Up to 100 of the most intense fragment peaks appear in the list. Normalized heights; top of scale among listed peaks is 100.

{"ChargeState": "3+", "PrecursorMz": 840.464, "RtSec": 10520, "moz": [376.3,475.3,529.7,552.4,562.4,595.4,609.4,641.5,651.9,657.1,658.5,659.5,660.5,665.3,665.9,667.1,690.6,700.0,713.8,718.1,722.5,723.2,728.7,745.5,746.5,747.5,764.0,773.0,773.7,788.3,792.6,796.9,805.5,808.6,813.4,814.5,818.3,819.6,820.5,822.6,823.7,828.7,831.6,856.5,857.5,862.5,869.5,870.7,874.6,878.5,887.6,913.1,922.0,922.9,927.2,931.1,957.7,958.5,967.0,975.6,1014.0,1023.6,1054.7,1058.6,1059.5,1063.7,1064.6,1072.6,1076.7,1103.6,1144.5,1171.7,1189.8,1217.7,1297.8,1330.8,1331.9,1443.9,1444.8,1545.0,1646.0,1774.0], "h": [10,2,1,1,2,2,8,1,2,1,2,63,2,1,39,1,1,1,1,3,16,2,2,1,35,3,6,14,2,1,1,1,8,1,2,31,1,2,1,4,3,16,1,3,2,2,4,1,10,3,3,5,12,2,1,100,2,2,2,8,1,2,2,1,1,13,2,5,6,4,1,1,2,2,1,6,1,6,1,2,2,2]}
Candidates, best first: {"(tmt)-EQM(ox)IDLQNLLTTQSPSVK(tmt)": "99%"}
Modifications: a TMT 6/10/11-plex tag on the N-terminus, oxidation on M3 and a TMT 6/10/11-plex tag on K18 | Elemental formula: C103[13C]8H189N25[15N]2O36S | Calculated mass: 2518.3718 Da | Intensity explained: 75% | Bonds covered: 11 of 17 | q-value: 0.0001 | From protein: U3 small nucleolar RNA-associated protein 14 homolog A (UTP14A, Q9BVJ6) | Location: 556-573 | Taxon: Homo sapiens | Precursor neutral mass: 2518.370 Da | Order taken from the database: E1-I4, D5-Q7
Assigned peaks: 376.3 is y1, 475.3 is y2, 562.4 is y3, 609.4 is b8 2+, 659.5 is y4, 660.5 is y4 13C, 665.9 is b9 2+, 722.5 is b10 2+, 728.7 is y5-H2O, 746.5 is y5, 747.5 is b4, 773.0 is y12 2+ or b11 2+, 814.5 is b12-H2O 2+, 856.5 is y6-H2O, 874.6 is y6, 922.0 is b14-H2O 2+, 931.1 is b14 2+, 1063.7 is b17-H2O 2+, 1076.7 is y8, 1103.6 is b7, 1189.8 is y9, 1217.7 is b8, 1330.8 is b9, 1331.9 is b9 13C, 1443.9 is b10, 1444.8 is b10 13C, 1646.0 is b12, 1774.0 is b13

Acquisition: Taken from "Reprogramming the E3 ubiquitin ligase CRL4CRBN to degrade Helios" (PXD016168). The sample was taken from Homo sapiens. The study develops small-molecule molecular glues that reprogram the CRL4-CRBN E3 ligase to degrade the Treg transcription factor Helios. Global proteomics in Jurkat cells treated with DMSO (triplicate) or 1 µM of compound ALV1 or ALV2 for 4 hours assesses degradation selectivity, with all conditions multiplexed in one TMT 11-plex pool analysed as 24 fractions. The sample: run type: fraction series; strain: Jurkat; material: cells; health: T-cell acute lymphoblastic leukemia cell line; time: 4 hours; tmt channels: vehicle (DMSO) x3, ALV1 1 µM, ALV2 1 µM; fraction: 14. The digestion used trypsin. MS/MS on Orbitrap Fusion Lumos, fragmentation by CID. Fragment m/z values are accurate only to about 0.5.